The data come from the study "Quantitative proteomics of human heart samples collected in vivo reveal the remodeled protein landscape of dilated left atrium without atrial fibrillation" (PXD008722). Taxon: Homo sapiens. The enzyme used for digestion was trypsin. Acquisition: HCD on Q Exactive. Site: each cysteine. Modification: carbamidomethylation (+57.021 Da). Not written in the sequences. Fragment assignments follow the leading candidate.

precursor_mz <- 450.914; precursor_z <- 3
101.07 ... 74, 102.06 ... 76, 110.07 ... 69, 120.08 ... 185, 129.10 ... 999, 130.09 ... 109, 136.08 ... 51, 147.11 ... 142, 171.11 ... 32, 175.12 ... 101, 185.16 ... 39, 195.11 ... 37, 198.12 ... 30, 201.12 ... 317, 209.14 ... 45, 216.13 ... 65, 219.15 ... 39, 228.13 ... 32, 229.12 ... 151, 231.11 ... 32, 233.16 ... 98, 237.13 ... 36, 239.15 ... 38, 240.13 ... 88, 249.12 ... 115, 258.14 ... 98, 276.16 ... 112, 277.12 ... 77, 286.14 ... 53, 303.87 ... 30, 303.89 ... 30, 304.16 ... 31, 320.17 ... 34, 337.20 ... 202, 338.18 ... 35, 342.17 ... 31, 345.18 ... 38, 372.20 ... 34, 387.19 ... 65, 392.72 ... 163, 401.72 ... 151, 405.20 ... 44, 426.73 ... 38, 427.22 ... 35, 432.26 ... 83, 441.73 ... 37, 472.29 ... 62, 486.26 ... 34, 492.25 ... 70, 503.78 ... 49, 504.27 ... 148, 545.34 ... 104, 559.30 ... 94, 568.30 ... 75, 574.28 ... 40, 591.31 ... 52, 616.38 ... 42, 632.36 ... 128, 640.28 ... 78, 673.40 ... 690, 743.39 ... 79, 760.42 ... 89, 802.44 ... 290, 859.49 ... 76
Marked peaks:
y1 +K 147.11
y2 +E 276.16
y3 +E 405.20
y4 +V 504.27
y5 +K 632.36
y6 +Q 760.42
y7 +V 859.49
y8^2+ +F 503.78
y9^2+ +E 568.30
b2 +SK 216.13
b3 +E 345.18
b4 +F 492.25
b5 +V 591.31
y1-18 129.10
y1-17 130.09
y2-18 258.14
y3-18 387.19
y4-18 486.26
y6-17 743.39
y6-17^2+ 372.20
y9-18^2+ 559.30
b2-18 198.12
b5-17 574.28
imm. Q 101.07
imm. E 102.06
imm. F 120.08
Top hit: SKEFVQKVEEK, probability 99%
Mods: none
Molecular formula: C60H99N15O20
Bonds covered: 9 of 10
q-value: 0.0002
Protein: Choline-phosphate cytidylyltransferase A (PCYT1A, P49585)
Species: Homo sapiens